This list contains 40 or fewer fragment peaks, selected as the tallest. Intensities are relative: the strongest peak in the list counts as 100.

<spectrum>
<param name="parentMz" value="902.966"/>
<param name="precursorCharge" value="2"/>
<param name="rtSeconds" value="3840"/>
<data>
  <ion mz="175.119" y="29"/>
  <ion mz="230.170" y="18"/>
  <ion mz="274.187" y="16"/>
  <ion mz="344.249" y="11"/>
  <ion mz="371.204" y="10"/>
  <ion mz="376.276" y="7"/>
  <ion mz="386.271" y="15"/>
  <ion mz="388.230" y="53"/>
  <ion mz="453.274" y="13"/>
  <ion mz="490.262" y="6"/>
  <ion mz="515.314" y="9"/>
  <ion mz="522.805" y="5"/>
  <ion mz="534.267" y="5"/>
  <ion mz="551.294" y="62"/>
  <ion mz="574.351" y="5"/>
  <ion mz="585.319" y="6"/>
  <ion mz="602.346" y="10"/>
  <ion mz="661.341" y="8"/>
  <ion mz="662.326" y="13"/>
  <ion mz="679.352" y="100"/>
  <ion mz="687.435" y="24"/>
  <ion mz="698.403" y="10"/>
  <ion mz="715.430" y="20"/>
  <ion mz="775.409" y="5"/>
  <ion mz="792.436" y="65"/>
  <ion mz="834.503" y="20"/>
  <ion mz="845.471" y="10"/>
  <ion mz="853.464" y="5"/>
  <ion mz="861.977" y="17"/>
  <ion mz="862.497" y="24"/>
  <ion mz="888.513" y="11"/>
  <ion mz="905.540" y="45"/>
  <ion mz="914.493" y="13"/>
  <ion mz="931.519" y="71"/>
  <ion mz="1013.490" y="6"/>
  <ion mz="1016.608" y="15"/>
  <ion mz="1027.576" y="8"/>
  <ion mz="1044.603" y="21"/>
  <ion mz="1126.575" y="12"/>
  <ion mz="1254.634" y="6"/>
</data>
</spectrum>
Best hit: [TMT6plex]-RESIFC[Trioxidation]IQYNVR (prob. 90%)
Mods: a TMT 6/10/11-plex tag on the N-terminus and trioxidation on C6
Molecular formula: C75[13C]4H126N21[15N]O24S
Monoisotopic mass: 1803.9141 Da
Intensity explained: 68%
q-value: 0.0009
Precursor neutral mass: 1803.917 Da
Marked peaks:
- y(1)+, 175.119
- y(2)+, 274.187
- y(3)+, 388.230
- y(4)+, 551.294
- y(5)+, 679.352
- y(6)+, 792.436
- b(1)+, 386.271
- b(2)+, 515.314
- b(3)+, 602.346
- b(4)+, 715.430
- b(5)+, 862.497
- b(6)+, 1013.490
- b(7)+, 1126.575
- b(8)+, 1254.634
- y(3)-NH3+, 371.204
- y(4)-NH3+, 534.267
- y(5)-NH3+, 662.326
- y(6)-NH3+, 775.409
- b(3)-NH3+, 585.319
- b(4)-NH3+, 698.403
- b(5)-NH3+, 845.471
- a(3)+, 574.351
- a(4)+, 687.435
- a(5)+, 834.503
- cleaved tag, 230.170

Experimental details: Sampled organism(s): Mus musculus. Recorded for this sample: strain: C57BL/6J; material: quadriceps muscle; extract: TiO2 phosphopeptide enrichment (acetyl-lysine flow-through); sex: male; mixed groups: young, aged, aged + Corylin, pooled reference. The protein sample was treated with trypsin for digestion. MS instrument: Orbitrap Fusion Lumos.